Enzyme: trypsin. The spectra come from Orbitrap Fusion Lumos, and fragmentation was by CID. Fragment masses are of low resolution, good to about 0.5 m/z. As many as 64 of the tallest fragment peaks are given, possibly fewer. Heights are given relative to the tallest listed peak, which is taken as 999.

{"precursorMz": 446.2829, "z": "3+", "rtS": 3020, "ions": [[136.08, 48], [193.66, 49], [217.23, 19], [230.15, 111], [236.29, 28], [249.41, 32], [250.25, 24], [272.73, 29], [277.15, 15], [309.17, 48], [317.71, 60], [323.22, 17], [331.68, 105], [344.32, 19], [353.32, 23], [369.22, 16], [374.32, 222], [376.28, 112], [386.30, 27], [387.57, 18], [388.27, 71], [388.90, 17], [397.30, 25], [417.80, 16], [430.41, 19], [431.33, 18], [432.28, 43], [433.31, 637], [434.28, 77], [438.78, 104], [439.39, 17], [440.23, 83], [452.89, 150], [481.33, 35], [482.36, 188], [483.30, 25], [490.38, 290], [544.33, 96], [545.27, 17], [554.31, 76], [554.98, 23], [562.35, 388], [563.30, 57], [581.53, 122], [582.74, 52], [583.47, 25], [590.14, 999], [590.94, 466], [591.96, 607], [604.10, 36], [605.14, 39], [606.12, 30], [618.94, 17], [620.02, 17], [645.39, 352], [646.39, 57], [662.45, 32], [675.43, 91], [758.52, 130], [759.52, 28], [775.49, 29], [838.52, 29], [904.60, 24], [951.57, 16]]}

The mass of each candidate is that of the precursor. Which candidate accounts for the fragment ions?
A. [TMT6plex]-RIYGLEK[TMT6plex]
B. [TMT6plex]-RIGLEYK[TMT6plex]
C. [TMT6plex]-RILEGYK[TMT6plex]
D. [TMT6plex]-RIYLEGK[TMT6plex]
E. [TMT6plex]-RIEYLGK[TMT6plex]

[TMT6plex]-RIYLEGK[TMT6plex] (D).

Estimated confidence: secure
Annotated peaks:
376.28 y1
433.31 y2
562.35 y3
675.43 y4
838.52 y5
951.57 y6
386.30 b1
193.66 b1^2
662.45 b3
331.68 b3^2
775.49 b4
388.27 b4^2
904.60 b5
452.89 b5^2
544.33 y3-H2O
482.36 b2-NH3
645.39 b3-NH3
758.52 b4-NH3
440.23 p-H2O^3
136.08 imm Y
434.28 y2 iso1
483.30 b2-NH3 iso1
545.27 y3-H2O iso1
563.30 y3 iso1
646.39 b3-NH3 iso1
759.52 b4-NH3 iso1